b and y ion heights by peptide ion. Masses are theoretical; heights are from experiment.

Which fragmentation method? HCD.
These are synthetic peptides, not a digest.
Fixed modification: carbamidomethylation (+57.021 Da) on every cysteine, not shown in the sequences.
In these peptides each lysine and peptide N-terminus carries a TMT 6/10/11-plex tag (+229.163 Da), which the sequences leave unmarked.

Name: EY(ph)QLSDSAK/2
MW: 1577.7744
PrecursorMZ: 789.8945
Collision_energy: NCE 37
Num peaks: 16
359.213 44 b1
376.276 65 y1
447.313 19 y2
534.345 100 y3
602.242 20 b2
649.372 18 y4
730.301 39 b3
736.404 38 y5
843.385 22 b4
849.488 22 y6
930.417 5 b5
977.547 6 y7
1045.444 49 b6
1132.476 6 b7
1203.513 4 b8
1220.576 9 y8

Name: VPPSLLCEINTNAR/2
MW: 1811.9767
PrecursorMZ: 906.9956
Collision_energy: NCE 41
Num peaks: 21
175.119 34 y1
246.156 13 y2
329.239 100 b1
360.199 10 y3
426.291 5 b2
461.247 14 y4
575.290 21 y5
610.376 7 b4
688.374 37 y6
694.354 2 y12++
723.460 10 b5
742.880 6 y13++
817.416 19 y7
836.544 5 b6
977.447 41 y8
996.575 2 b7
1090.531 26 y9
1203.615 11 y10
1290.647 18 y11
1387.700 20 y12
1484.753 38 y13

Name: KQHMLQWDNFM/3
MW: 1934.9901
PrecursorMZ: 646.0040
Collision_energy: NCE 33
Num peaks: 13
150.058 15 y1
294.218 4 b1++
297.127 13 y2
426.776 25 b3++
492.297 34 b4++
548.839 53 b5++
587.428 4 b1
612.868 100 b6++
705.908 10 b7++
763.421 55 b8++
820.443 64 b9++
852.546 2 b3
893.977 3 b10++

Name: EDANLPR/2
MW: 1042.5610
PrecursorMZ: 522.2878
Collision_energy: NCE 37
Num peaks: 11
175.119 49 y1
272.172 20 y2
359.213 16 b1
385.256 7 y3
474.240 49 b2
499.299 6 y4
545.277 19 b3
570.336 61 y5
659.320 100 b4
685.363 21 y6
772.404 50 b5

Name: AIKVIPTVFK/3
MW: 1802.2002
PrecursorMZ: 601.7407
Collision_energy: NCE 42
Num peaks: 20
301.207 23 b1
376.276 33 y1
386.278 79 b3++
410.760 2 y5++
414.291 14 b2
435.812 100 b4++
492.355 44 b5++
523.344 30 y2
591.405 7 b7++
622.413 11 y3
640.939 2 b8++
695.465 2 y8++
723.460 9 y4
752.007 1 y9++
771.549 9 b3
820.513 40 y5
870.618 7 b4
933.597 5 y6
983.702 5 b5
1032.666 1 y7

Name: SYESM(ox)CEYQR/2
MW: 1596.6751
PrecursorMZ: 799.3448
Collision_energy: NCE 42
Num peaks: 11
175.119 100 y1
303.178 13 y2
317.202 66 b1
466.241 60 y3
480.266 40 b2
595.283 27 y4
609.308 79 b3
696.340 58 b4
755.314 22 y5
843.376 7 b5
1132.449 5 b7

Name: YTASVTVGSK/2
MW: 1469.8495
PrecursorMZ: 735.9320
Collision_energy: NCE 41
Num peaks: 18
376.276 47 y1
393.234 77 b1
463.308 31 y2
494.281 58 b2
520.329 100 y3
565.318 51 b3
619.398 44 y4
652.350 90 b4
720.445 68 y5
751.419 49 b5
819.514 21 y6
852.466 54 b6
906.546 26 y7
951.535 14 b7
977.583 20 y8
1008.556 12 b8
1078.631 26 y9
1095.588 7 b9